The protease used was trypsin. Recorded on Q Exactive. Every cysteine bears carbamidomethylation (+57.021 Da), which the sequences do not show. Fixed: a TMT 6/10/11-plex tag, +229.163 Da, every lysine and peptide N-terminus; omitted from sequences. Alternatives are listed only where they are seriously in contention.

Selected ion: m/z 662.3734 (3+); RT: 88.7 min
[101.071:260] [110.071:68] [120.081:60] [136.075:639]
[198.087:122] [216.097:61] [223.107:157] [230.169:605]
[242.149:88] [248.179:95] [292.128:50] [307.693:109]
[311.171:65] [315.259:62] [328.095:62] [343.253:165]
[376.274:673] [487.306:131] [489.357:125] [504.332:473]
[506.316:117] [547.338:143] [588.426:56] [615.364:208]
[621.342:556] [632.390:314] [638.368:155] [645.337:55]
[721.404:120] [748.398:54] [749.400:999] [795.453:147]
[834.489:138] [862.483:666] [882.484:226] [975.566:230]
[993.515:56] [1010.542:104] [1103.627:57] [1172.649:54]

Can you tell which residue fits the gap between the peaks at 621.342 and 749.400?
Difference 128.058, in line with glutamine (Q) (residue mass 128.059).

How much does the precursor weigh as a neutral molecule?
Applying (m/z − 1.00728) × 3 yields 1984.098 Da.

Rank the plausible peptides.
LYDQLLQSYQQK (prob. 0.99)

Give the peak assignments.
749.400: b4 | 376.274: y1 | 862.483: b5 | 136.075: imm(Y) | 230.169: tag ion | 621.342: b3 | 504.332: y2 | 632.390: y3 | 101.071: imm(Q) | 975.566: b6 | 882.484: y5 | 615.364: y3-17 | 343.253: b1 | 795.453: y4 | 834.489: a5 | 487.306: y2-17 | 198.087: QS-18 internal | 721.404: a4 | 506.316: b2 | 1010.542: y6 | 242.149: QL internal | 315.259: a1 | 216.097: QS internal | 1103.627: b7 | 993.515: y6-17 | 1172.649: b8-18 | 292.128: YQ internal

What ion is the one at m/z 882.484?
The peak at m/z 882.484 is y5: the last 5 residues (SYQQK), charge 1+.

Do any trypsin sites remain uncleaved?
Count: 0.